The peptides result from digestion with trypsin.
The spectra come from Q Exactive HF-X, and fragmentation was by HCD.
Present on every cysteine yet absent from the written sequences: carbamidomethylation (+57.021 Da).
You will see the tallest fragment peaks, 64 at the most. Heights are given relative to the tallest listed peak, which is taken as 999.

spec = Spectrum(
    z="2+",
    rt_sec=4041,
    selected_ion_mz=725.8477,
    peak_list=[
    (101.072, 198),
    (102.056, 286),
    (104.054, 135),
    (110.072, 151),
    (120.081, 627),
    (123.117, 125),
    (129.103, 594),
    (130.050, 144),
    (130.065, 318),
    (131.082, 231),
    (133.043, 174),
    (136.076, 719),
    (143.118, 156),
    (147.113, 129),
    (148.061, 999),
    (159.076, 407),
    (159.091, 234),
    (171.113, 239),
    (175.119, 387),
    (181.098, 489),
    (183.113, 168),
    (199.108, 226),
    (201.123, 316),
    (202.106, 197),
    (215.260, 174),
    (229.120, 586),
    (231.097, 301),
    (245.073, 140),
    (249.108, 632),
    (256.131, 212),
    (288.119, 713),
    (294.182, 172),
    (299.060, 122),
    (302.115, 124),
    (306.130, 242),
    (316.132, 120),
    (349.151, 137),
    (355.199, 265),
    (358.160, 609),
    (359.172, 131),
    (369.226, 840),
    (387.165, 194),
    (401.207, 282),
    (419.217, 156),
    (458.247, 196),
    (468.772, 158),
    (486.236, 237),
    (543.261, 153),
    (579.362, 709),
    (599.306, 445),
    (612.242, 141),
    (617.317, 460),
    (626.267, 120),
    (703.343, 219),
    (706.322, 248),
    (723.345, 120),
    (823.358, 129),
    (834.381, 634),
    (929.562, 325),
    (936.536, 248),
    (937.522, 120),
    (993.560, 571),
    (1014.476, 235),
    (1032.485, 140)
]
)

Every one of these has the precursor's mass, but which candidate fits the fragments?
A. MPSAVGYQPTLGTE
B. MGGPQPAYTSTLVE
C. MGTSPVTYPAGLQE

Which one? A, MPSAVGYQPTLGTE.

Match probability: 99%
Annotation: 101.072: Imm-Q | 102.056: Imm-E | 104.054: Imm-M | 130.050: y1-H2O | 136.076: Imm-Y | 148.061: y1 | 231.097: y2-H2O | 249.108: y2 | 256.131: internal PSA | 288.119: y3-H2O | 306.130: y3 | 316.132: b3 | 349.151: internal GYQ | 355.199: internal PSAV | 359.172: a4 | 387.165: b4 | 401.207: y4-H2O | 419.217: y4 | 458.247: a5 | 486.236: b5 | 543.261: b6 | 599.306: y6-H2O | 617.317: y6 | 706.322: b7 | 834.381: b8 | 1014.476: b10-H2O | 1032.485: b10